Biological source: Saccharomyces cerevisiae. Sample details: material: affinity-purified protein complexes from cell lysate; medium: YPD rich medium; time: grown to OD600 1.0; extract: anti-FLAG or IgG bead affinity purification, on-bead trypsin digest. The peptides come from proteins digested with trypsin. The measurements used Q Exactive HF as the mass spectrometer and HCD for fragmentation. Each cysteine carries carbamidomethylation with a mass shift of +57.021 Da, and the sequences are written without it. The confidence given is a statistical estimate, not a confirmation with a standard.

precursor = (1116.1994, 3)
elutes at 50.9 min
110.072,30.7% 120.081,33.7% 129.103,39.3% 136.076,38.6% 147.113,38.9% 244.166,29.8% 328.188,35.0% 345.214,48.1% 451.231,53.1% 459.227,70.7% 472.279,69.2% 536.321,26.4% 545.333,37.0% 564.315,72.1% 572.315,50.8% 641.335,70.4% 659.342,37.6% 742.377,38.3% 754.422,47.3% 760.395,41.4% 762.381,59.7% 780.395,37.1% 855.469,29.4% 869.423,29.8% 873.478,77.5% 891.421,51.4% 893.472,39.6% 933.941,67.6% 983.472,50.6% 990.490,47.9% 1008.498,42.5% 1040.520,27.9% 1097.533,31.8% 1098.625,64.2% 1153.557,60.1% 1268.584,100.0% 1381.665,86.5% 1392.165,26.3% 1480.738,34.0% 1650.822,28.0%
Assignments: 110.072: imm H | 129.103: y1-18 | 136.076: imm Y | 147.113: y1 | 328.188: int. VID | 451.231: b4 | 536.321: a5 | 564.315: b5 | 762.381: y6 | 780.395: b7 | 869.423: b16(2+) | 891.421: y7 | 893.472: b8 | 933.941: b17(2+) | 983.472: b18(2+) | 990.490: y8 | 1008.498: b9 | 1097.533: b20(2+) | 1153.557: y9 | 1268.584: y10 | 1381.665: y11 | 1392.165: y24(2+) | 1480.738: y12
Proposed sequence: ALEHLSEIDKDGNVSEEVIDYVESHDLYK
Confidence in the match: firm
Mods: none
Elemental formula: C146H224N36O54
Calculated monoisotopic mass: 3345.5889 Da
Mass error: -3.7 ppm
Bonds covered: 14 of 28
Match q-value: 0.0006
Neutral mass: 3345.576 Da